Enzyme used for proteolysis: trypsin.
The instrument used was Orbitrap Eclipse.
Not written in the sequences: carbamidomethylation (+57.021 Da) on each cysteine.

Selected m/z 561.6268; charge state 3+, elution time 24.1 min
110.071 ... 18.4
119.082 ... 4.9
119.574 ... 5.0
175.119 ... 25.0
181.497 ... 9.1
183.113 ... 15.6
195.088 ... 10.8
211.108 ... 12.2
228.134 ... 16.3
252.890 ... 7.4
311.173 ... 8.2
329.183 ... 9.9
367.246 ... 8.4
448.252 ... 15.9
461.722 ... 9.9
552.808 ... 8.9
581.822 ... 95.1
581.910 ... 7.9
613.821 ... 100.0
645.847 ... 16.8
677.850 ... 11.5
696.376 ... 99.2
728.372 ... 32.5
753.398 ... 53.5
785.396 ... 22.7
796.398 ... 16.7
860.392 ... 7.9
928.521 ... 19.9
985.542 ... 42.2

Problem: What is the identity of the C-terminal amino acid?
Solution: Arginine, written R.

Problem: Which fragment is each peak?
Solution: 175.119 y1+ | 860.392 y7+ | 613.821 y10++ | 677.850 y11++ | 728.372 y12++ | 785.396 y13++ | 228.134 b2+ | 329.183 b3+ | 552.808 b10++ | 796.398 y7-CH4SO+ | 581.822 y10-CH4SO++ | 645.847 y11-CH4SO++ | 696.376 y12-CH4SO++ | 753.398 y13-CH4SO++ | 211.108 b2-NH3+ | 311.173 b3-H2O+ | 367.246 int(PLR)

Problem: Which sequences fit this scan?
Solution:
#1 LNTQPLRPSPEQM[Oxidation]R [0.99]

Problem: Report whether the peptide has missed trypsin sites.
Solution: No missed cleavages.

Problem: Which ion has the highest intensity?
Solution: The peak at m/z 613.821 is y10++: the last 10 residues (PLRPSPEQMR), charge 2+.

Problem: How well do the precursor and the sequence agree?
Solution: Compared with the calculated m/z (561.6263), the error amounts to +0.9 ppm.